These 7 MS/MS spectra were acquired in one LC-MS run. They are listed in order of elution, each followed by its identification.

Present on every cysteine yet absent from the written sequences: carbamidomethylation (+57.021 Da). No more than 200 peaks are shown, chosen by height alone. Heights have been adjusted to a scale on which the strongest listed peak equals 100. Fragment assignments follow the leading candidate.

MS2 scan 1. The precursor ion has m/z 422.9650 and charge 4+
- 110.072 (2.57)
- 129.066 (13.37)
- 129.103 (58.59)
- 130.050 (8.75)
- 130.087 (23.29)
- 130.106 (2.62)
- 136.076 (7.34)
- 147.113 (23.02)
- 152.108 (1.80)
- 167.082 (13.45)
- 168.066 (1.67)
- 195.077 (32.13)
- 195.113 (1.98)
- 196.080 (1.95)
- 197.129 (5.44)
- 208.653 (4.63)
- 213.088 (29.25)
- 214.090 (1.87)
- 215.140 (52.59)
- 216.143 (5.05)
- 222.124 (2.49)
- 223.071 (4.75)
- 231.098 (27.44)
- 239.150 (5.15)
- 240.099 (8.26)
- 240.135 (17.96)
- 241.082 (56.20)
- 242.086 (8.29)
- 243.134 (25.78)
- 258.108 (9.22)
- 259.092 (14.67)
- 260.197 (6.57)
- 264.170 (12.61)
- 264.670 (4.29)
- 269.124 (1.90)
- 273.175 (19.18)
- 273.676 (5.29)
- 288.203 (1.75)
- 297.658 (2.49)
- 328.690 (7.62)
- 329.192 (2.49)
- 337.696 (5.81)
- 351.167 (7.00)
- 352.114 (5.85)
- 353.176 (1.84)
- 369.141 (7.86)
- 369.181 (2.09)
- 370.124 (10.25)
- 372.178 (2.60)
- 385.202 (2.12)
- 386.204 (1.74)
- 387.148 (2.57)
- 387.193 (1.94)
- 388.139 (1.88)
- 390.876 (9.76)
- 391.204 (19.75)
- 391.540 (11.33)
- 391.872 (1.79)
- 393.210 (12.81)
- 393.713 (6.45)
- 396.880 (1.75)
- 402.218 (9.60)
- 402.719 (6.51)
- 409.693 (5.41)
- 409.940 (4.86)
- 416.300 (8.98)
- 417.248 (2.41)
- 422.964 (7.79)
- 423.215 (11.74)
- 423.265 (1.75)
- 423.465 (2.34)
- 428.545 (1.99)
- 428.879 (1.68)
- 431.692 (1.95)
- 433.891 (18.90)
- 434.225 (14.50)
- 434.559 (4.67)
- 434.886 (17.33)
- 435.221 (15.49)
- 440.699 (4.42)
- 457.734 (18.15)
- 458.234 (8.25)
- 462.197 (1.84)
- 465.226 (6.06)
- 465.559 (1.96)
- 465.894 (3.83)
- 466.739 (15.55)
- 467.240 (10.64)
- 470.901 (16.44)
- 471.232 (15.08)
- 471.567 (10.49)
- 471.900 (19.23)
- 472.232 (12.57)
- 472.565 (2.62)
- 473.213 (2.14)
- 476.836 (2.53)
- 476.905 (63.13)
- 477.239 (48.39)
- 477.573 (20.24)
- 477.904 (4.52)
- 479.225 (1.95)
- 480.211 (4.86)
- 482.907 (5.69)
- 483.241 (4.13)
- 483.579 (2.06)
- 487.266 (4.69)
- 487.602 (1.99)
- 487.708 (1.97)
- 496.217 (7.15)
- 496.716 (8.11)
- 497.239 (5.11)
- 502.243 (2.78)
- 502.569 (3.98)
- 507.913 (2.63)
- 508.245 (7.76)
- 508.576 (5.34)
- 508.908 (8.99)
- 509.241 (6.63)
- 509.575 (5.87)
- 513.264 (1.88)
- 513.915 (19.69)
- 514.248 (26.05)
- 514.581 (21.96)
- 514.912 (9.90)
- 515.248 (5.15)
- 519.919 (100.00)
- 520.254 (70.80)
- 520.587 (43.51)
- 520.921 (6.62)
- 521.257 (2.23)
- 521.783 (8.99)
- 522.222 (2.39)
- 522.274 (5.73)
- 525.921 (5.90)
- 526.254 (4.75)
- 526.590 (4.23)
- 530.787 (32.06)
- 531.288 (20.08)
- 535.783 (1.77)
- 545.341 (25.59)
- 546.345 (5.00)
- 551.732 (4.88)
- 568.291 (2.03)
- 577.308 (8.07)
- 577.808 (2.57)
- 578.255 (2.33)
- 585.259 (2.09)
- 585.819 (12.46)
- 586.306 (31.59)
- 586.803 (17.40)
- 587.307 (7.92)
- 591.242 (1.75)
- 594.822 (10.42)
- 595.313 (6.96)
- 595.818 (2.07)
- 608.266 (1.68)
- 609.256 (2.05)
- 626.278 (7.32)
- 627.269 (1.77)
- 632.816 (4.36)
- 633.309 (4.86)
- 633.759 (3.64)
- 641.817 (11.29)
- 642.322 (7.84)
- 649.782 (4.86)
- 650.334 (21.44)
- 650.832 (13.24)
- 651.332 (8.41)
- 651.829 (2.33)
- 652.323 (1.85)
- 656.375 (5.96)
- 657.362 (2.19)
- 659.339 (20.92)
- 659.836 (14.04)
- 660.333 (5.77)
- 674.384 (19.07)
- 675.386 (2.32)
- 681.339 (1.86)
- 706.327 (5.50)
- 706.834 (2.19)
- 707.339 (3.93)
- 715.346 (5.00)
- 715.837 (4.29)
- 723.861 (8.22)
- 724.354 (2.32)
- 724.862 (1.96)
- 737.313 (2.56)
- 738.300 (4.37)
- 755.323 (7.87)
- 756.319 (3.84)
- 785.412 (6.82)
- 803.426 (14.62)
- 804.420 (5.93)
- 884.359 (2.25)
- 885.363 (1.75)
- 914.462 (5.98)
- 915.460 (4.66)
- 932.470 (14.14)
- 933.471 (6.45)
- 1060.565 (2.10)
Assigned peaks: 417.248 [y3] | 545.341 [y4] | 273.175 [y4++] | 674.384 [y5] | 337.696 [y5++] | 803.426 [y6] | 402.218 [y6++] | 932.470 [y7] | 466.739 [y7++] | 1060.565 [y8] | 530.787 [y8++] | 594.822 [y9++] | 396.880 [y9+++] | 659.339 [y10++] | 723.861 [y11++] | 482.907 [y11+++] | 243.134 [b2] | 372.178 [b3] | 130.050 [y1-H2O] | 264.170 [y4-H2O++] | 656.375 [y5-H2O] | 657.362 [y5-NH3] | 328.690 [y5-H2O++] | 785.412 [y6-H2O] | 393.210 [y6-H2O++] | 914.462 [y7-H2O] | 457.734 [y7-H2O++] | 521.783 [y8-H2O++] | 522.274 [y8-NH3++] | 586.306 [y9-NH3++] | 650.334 [y10-H2O++] | 715.346 [y11-NH3++] | 215.140 [a2] | 422.964 [precursor++++] | 370.124 [int(EEE-H2O)] | 386.204 [int(EQK)] | 388.139 [int(EEE)] | 515.248 [int(EEQK)] | 216.143 [a2 iso1] | 264.670 [y4-H2O++ iso1] | 273.676 [y4++ iso1] | 329.192 [y5-H2O++ iso1] | 393.713 [y6-H2O++ iso1] | 402.719 [y6++ iso1] | 423.215 [precursor++++ iso1] | 423.465 [precursor++++ iso2] | 458.234 [y7-H2O++ iso1] | 467.240 [y7++ iso1] | 483.241 [y11+++ iso1] | 483.579 [y11+++ iso2] | 531.288 [y8++ iso1] | 546.345 [y4 iso1] | 586.803 [y9-NH3++ iso1] | 587.307 [y9-NH3++ iso2] | 650.832 [y10-H2O++ iso1] | 651.332 [y10-H2O++ iso2] | 651.829 [y10-H2O++ iso3] | 659.836 [y10++ iso1] | 660.333 [y10++ iso2] | 675.386 [y5 iso1] | 915.460 [y7-H2O iso1] | 933.471 [y7 iso1]
Top hit: Q(deam)IEEQKEEEKIRE (98%)
Organism: Homo sapiens

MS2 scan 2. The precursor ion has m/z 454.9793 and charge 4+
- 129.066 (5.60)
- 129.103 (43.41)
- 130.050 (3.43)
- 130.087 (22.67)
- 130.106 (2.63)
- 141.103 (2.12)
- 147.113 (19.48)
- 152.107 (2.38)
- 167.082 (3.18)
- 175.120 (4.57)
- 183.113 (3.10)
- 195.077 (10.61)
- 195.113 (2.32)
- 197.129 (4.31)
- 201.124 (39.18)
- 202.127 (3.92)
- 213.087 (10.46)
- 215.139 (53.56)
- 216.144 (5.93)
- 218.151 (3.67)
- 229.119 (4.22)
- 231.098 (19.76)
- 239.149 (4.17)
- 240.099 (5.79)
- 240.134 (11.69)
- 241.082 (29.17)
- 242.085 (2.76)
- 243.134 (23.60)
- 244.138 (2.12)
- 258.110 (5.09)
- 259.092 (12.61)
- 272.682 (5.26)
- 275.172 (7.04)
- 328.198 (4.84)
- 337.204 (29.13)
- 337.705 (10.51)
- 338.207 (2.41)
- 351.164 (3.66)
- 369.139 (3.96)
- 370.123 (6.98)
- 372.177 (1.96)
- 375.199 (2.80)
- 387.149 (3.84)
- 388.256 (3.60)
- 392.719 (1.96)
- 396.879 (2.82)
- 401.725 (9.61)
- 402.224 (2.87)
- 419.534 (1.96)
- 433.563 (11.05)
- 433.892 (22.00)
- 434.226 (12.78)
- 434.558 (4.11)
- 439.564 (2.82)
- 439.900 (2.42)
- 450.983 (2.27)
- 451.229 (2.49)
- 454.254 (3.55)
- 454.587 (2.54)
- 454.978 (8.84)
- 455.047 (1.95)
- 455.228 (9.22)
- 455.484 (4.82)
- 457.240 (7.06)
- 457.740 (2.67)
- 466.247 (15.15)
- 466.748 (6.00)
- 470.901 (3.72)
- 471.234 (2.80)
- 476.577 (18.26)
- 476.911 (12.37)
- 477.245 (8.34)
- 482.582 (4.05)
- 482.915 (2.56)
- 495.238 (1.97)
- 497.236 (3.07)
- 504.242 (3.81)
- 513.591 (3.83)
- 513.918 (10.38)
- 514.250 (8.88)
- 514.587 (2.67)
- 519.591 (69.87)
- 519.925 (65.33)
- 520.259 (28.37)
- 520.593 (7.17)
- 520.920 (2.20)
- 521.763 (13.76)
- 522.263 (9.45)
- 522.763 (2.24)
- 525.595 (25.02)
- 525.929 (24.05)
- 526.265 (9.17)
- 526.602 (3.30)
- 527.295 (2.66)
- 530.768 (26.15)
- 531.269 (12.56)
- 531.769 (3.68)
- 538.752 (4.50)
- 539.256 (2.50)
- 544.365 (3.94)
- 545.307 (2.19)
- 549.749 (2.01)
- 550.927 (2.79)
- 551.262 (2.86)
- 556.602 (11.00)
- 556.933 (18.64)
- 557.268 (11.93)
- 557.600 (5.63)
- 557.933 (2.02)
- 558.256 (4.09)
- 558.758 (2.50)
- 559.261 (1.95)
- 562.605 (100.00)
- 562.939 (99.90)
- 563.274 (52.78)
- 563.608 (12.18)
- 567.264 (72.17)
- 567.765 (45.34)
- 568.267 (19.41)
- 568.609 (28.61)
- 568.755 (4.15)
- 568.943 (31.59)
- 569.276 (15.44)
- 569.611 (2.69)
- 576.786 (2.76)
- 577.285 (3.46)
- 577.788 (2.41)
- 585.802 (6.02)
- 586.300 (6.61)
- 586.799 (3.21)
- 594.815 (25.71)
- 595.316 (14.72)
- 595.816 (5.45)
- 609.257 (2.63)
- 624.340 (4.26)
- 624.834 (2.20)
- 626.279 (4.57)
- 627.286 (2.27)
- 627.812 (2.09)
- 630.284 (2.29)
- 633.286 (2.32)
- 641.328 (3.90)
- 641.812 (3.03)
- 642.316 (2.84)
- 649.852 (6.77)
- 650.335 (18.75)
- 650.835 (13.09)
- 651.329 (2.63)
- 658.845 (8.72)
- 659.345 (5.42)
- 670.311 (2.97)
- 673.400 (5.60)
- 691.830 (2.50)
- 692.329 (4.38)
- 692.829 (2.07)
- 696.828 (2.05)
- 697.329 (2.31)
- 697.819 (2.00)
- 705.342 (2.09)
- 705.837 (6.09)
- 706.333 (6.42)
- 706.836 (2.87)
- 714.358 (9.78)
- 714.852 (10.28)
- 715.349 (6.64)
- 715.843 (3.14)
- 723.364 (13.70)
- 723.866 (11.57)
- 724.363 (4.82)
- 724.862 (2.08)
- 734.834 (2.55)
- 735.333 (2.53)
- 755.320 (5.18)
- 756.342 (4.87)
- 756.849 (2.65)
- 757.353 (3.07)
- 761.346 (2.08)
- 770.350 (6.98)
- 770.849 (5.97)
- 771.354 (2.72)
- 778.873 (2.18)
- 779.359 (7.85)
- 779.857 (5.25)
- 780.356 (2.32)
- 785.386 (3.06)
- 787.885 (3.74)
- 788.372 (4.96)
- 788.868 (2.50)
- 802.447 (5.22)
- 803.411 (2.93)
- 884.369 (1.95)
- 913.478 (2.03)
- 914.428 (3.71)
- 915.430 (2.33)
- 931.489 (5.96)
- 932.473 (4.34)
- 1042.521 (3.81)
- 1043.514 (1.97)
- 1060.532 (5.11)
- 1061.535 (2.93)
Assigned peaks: 545.307 [y4] | 673.400 [y5] | 337.204 [y5++] | 802.447 [y6] | 401.725 [y6++] | 931.489 [y7] | 466.247 [y7++] | 1060.532 [y8] | 530.768 [y8++] | 594.815 [y9++] | 396.879 [y9+++] | 658.845 [y10++] | 439.564 [y10+++] | 723.364 [y11++] | 482.582 [y11+++] | 787.885 [y12++] | 525.595 [y12+++] | 243.134 [b2] | 372.177 [b3] | 129.066 [y1-H2O] | 130.050 [y1-NH3] | 258.110 [y2-H2O] | 259.092 [y2-NH3] | 527.295 [y4-H2O] | 328.198 [y5-H2O++] | 392.719 [y6-H2O++] | 913.478 [y7-H2O] | 457.240 [y7-H2O++] | 1042.521 [y8-H2O] | 521.763 [y8-H2O++] | 586.300 [y9-NH3++] | 650.335 [y10-NH3++] | 714.358 [y11-H2O++] | 714.852 [y11-NH3++] | 215.139 [a2] | 454.978 [precursor++++] | 369.139 [int(EEQ-H2O)] | 387.149 [int(EEQ)] | 216.144 [a2 iso1] | 244.138 [b2 iso1] | 337.705 [y5++ iso1] | 338.207 [y5++ iso2] | 402.224 [y6++ iso1] | 439.900 [y10+++ iso1] | 455.228 [precursor++++ iso1] | 457.740 [y7-H2O++ iso1] | 466.748 [y7++ iso1] | 482.915 [y11+++ iso1] | 522.263 [y8-H2O++ iso1] | 522.763 [y8-H2O++ iso2] | 525.929 [y12+++ iso1] | 526.265 [y12+++ iso2] | 526.602 [y12+++ iso3] | 531.269 [y8++ iso1] | 531.769 [y8++ iso2] | 586.799 [y9-NH3++ iso1] | 595.316 [y9++ iso1] | 595.816 [y9++ iso2] | 650.835 [y10-NH3++ iso1] | 659.345 [y10++ iso1] | 715.349 [y11-NH3++ iso1] | 723.866 [y11++ iso1] | 724.363 [y11++ iso2] | 724.862 [y11++ iso3] | 1061.535 [y8 iso1]
Top hit: Q(deam)IEEQKEEEKIREQ (99%)
Organism: Homo sapiens

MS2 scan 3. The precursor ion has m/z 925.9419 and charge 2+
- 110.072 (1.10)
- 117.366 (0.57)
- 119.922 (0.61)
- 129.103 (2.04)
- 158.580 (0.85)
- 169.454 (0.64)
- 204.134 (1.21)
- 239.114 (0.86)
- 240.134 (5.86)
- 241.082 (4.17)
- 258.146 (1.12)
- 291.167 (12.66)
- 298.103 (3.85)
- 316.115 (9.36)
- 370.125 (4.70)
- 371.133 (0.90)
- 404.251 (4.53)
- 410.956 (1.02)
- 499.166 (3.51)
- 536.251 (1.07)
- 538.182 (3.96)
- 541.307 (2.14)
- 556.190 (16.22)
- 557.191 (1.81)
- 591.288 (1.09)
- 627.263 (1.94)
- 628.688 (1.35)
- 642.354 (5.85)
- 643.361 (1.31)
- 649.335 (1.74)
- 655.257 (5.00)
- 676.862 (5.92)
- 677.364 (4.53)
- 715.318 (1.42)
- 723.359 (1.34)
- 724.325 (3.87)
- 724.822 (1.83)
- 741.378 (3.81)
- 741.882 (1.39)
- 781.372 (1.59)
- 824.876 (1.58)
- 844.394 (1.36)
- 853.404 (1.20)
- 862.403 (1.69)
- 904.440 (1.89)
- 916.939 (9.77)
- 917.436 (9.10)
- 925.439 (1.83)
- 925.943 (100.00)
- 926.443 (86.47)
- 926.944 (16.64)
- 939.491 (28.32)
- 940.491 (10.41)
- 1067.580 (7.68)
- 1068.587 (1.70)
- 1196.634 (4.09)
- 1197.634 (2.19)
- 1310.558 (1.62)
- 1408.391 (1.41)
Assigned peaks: 204.134 [y2] | 291.167 [y3] | 404.251 [y4] | 541.307 [y5] | 642.354 [y6] | 939.491 [y9] | 1067.580 [y10] | 1196.634 [y11] | 676.862 [y13++] | 741.378 [y14++] | 241.082 [b2] | 370.125 [b3] | 499.166 [b4] | 556.190 [b5] | 655.257 [b6] | 1310.558 [b12] | 724.325 [b13++] | 129.103 [y1-H2O] | 538.182 [b5-H2O] | 715.318 [b13-H2O++] | 627.263 [a6] | 916.939 [precursor-H2O++] | 925.943 [precursor++] | 239.114 [int(TH)] | 240.134 [int(EK-H2O)] | 258.146 [int(EK)] | 298.103 [int(EEG-H2O)] | 316.115 [int(EEG)] | 649.335 [int(PAETHL)] | 110.072 [H immonium] | 557.191 [b5 iso1] | 643.361 [y6 iso1] | 677.364 [y13++ iso1] | 724.822 [b13++ iso1] | 741.882 [y14++ iso1] | 917.436 [precursor-H2O++ iso1] | 926.443 [precursor++ iso1] | 926.944 [precursor++ iso2] | 940.491 [y9 iso1] | 1068.587 [y10 iso1] | 1197.634 [y11 iso1]
Top hit: (pyro)-QEEEGVEKPAETHLSGK (99%)
Organism: Homo sapiens

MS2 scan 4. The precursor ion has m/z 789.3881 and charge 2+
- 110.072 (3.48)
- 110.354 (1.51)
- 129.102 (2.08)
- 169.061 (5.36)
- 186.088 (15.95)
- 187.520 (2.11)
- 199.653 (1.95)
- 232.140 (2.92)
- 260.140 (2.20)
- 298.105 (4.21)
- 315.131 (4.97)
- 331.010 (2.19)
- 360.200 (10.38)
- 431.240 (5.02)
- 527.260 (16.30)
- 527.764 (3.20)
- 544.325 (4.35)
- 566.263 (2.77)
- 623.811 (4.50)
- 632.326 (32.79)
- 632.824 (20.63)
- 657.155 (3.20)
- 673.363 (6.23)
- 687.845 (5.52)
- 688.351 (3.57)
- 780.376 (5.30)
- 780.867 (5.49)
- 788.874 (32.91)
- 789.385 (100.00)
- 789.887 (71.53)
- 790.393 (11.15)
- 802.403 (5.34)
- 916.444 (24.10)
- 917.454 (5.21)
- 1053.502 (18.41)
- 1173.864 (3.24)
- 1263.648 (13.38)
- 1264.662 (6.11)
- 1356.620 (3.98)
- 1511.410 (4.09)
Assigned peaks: 232.140 [y2] | 360.200 [y4] | 431.240 [y5] | 544.325 [y6] | 673.363 [y7] | 802.403 [y8] | 916.444 [y9] | 1053.502 [y10] | 527.260 [y10++] | 1263.648 [y12] | 632.326 [y12++] | 186.088 [b2] | 315.131 [b3] | 623.811 [y12-NH3++] | 687.845 [y13-H2O++] | 169.061 [b2-NH3] | 298.105 [b3-NH3] | 780.376 [precursor-H2O++] | 780.867 [precursor-NH3++] | 789.385 [precursor++] | 110.072 [H immonium] | 527.764 [y10++ iso1] | 632.824 [y12++ iso1] | 688.351 [y13-H2O++ iso1] | 789.887 [precursor++ iso1] | 790.393 [precursor++ iso2] | 917.454 [y9 iso1] | 1264.662 [y12 iso1]
Top hit: GQEPLHNEELAGAGR (99%)
Organism: Homo sapiens

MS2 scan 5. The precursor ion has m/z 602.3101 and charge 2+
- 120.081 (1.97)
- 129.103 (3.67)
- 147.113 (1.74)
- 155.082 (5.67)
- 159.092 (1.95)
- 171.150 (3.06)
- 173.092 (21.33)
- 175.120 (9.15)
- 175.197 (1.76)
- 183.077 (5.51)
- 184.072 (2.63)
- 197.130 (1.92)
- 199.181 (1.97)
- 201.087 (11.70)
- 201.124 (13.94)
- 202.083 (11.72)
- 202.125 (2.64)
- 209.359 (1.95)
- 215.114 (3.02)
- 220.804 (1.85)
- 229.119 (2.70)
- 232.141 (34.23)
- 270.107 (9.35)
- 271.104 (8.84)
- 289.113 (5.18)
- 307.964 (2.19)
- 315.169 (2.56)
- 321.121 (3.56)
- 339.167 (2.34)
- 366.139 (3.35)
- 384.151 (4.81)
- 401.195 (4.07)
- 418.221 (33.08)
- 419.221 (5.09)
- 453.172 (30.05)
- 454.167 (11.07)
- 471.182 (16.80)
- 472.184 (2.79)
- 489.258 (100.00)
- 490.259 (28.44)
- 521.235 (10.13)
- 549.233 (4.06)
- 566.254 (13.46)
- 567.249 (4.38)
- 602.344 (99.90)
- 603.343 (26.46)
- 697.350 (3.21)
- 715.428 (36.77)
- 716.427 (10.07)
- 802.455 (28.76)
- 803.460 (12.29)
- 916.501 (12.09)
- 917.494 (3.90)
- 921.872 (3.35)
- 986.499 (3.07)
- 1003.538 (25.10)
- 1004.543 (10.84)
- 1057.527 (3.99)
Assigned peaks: 175.120 [y1] | 232.141 [y2] | 418.221 [y3] | 489.258 [y4] | 715.428 [y6] | 802.455 [y7] | 916.501 [y8] | 1003.538 [y9] | 201.087 [b2] | 215.114 [y2-NH3] | 401.195 [y3-NH3] | 986.499 [y9-NH3] | 183.077 [b2-H2O] | 270.107 [b3-H2O] | 384.151 [b4-H2O] | 471.182 [b5-H2O] | 697.350 [b7-H2O] | 173.092 [a2] | 184.072 [int(SN-H2O)] | 201.124 [int(SL)] | 202.083 [int(SN)] | 271.104 [int(SNS-H2O)] | 289.113 [int(SNS)] | 315.169 [int(NSL)] | 159.092 [W immonium] | 202.125 [int(SL) iso1] | 419.221 [y3 iso1] | 472.184 [b5-H2O iso1] | 490.259 [y4 iso1] | 716.427 [y6 iso1] | 803.460 [y7 iso1] | 1004.543 [y9 iso1]
Top hit: Q(deam)ASNSLIAWGR (99%)
Organism: Homo sapiens

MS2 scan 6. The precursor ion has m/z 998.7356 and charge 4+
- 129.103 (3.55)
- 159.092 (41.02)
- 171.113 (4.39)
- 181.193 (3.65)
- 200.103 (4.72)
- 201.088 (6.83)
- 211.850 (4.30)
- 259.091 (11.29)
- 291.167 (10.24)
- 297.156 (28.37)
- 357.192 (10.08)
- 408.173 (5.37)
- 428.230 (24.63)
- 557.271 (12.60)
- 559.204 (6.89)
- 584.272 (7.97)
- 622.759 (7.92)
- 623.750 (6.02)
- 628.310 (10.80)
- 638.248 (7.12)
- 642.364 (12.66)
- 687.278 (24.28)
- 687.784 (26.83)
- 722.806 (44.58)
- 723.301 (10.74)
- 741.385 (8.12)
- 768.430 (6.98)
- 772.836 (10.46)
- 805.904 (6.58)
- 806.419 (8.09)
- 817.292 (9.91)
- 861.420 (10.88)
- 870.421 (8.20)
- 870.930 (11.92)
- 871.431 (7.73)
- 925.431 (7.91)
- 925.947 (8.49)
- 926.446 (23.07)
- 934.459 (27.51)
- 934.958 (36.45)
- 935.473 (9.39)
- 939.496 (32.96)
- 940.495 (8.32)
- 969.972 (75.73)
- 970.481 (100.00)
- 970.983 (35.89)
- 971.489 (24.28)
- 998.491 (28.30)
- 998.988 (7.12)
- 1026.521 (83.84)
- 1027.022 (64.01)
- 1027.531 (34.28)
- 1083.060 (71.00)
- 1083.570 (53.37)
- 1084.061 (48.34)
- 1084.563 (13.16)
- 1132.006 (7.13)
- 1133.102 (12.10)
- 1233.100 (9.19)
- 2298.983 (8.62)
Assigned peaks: 291.167 [y3] | 642.364 [y6] | 939.496 [y9] | 741.385 [y14++] | 805.904 [y15++] | 870.421 [y16++] | 934.459 [y17++] | 969.972 [y18++] | 1026.521 [y19++] | 1083.060 [y20++] | 129.103 [y1-H2O] | 861.420 [y16-H2O++] | 925.947 [y17-NH3++] | 171.113 [int(VA)] | 200.103 [int(AQ)] | 201.088 [int(AE)] | 259.091 [int(EE)] | 357.192 [int(VAW)] | 428.230 [int(VAWA)] | 159.092 [W immonium] | 870.930 [y16++ iso1] | 871.431 [y16++ iso2] | 934.958 [y17++ iso1] | 940.495 [y9 iso1] | 970.481 [y18++ iso1] | 970.983 [y18++ iso2] | 971.489 [y18++ iso3] | 1027.022 [y19++ iso1] | 1027.531 [y19++ iso2] | 1083.570 [y20++ iso1]
Top hit: QRVAWAEADENEEEAVILAQEEEGVEKPAETHLSGK (90%)
Organism: Homo sapiens

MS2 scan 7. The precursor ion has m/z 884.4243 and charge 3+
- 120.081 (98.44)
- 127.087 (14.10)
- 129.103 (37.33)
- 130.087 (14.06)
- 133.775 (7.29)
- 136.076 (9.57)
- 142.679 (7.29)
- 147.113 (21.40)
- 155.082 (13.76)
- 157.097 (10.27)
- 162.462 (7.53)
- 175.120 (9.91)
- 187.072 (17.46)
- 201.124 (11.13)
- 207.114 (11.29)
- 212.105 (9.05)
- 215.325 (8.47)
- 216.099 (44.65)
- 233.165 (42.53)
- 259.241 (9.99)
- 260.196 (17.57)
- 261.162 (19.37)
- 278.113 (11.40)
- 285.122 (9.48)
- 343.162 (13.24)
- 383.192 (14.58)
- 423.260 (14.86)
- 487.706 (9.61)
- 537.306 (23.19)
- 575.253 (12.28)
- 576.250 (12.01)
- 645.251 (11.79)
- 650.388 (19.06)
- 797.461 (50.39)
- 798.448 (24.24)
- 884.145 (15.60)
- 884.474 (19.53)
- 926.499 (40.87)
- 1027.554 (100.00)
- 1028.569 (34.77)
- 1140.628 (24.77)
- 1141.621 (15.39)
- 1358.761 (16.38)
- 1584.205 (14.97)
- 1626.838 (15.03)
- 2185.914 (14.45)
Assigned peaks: 147.113 [y1] | 260.196 [y2] | 423.260 [y3] | 537.306 [y4] | 650.388 [y5] | 797.461 [y6] | 926.499 [y7] | 1027.554 [y8] | 1140.628 [y9] | 157.097 [b2] | 343.162 [b4] | 575.253 [b6] | 130.087 [y1-NH3] | 129.103 [a2] | 187.072 [int(GE)] | 216.099 [int(QS)] | 233.165 [int(FL-CO)] | 261.162 [int(FL)] | 278.113 [int(NY)] | 120.081 [F immonium] | 136.076 [Y immonium]
Top hit: GVGETMTEEQSQSFLTEFINYIK (99%)
Organism: Homo sapiens

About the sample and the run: The sample was prepared from Homo sapiens. MS/MS fragmentation: HCD.